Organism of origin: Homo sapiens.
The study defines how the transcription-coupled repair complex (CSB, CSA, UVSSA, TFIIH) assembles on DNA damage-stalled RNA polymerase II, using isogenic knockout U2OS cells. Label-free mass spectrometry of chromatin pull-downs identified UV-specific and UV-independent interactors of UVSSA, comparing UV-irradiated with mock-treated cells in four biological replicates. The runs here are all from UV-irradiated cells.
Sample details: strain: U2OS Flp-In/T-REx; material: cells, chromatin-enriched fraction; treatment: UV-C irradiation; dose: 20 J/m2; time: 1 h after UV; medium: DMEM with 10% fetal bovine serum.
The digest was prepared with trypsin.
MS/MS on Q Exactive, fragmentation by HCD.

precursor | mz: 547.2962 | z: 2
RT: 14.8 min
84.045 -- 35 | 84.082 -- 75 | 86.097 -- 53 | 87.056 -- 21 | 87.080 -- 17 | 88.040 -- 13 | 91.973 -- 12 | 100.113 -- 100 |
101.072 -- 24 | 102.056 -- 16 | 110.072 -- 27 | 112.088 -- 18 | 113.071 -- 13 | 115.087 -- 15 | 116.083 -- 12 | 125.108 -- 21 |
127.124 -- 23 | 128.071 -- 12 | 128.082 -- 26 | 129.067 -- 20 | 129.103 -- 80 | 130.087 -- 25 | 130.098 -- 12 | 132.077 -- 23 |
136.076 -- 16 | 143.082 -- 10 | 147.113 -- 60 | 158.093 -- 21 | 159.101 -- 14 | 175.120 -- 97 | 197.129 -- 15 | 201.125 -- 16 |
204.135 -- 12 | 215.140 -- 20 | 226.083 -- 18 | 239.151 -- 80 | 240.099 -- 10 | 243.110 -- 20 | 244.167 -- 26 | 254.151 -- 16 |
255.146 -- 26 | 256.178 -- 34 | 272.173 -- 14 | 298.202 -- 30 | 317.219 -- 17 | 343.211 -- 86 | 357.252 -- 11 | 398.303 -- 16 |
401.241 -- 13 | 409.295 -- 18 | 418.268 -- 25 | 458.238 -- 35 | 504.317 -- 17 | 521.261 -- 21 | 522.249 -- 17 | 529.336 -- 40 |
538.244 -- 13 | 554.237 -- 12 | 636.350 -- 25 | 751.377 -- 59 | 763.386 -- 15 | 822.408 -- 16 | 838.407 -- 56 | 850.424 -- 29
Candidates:
1. VRPAPDDAPR - 99%
Mass error: +9.4 ppm
Intensity explained: 32%
Cleavages seen: 5 of 9
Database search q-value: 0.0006
Order not shown by the fragments: V1-R2, P3-D6
What each peak is:
84.045 -- 35 [unassigned] | 84.082 -- 75 [unassigned] | 86.097 -- 53 [unassigned] | 87.056 -- 21 [unassigned] | 87.080 -- 17 [unassigned] | 88.040 -- 13 [imm. D] | 91.973 -- 12 [unassigned] | 100.113 -- 100 [unassigned] |
101.072 -- 24 [unassigned] | 102.056 -- 16 [unassigned] | 110.072 -- 27 [unassigned] | 112.088 -- 18 [imm. R-NH3] | 113.071 -- 13 [unassigned] | 115.087 -- 15 [unassigned] | 116.083 -- 12 [unassigned] | 125.108 -- 21 [unassigned] |
127.124 -- 23 [unassigned] | 128.071 -- 12 [unassigned] | 128.082 -- 26 [unassigned] | 129.067 -- 20 [unassigned] | 129.103 -- 80 [unassigned] | 130.087 -- 25 [unassigned] | 130.098 -- 12 [unassigned] | 132.077 -- 23 [unassigned] |
136.076 -- 16 [unassigned] | 143.082 -- 10 [unassigned] | 147.113 -- 60 [unassigned] | 158.093 -- 21 [y1-NH3] | 159.101 -- 14 [unassigned] | 175.120 -- 97 [y1] | 197.129 -- 15 [unassigned] | 201.125 -- 16 [unassigned] |
204.135 -- 12 [unassigned] | 215.140 -- 20 [unassigned] | 226.083 -- 18 [unassigned] | 239.151 -- 80 [b2-NH3] | 240.099 -- 10 [unassigned] | 243.110 -- 20 [unassigned] | 244.167 -- 26 [unassigned] | 254.151 -- 16 [unassigned] |
255.146 -- 26 [y2-NH3] | 256.178 -- 34 [b2] | 272.173 -- 14 [y2] | 298.202 -- 30 [unassigned] | 317.219 -- 17 [unassigned] | 343.211 -- 86 [y3] | 357.252 -- 11 [unassigned] | 398.303 -- 16 [unassigned] |
401.241 -- 13 [unassigned] | 409.295 -- 18 [unassigned] | 418.268 -- 25 [unassigned] | 458.238 -- 35 [y4] | 504.317 -- 17 [unassigned] | 521.261 -- 21 [unassigned] | 522.249 -- 17 [unassigned] | 529.336 -- 40 [unassigned] |
538.244 -- 13 [unassigned] | 554.237 -- 12 [unassigned] | 636.350 -- 25 [b6] | 751.377 -- 59 [b7] | 763.386 -- 15 [unassigned] | 822.408 -- 16 [b8] | 838.407 -- 56 [y8] | 850.424 -- 29 [unassigned]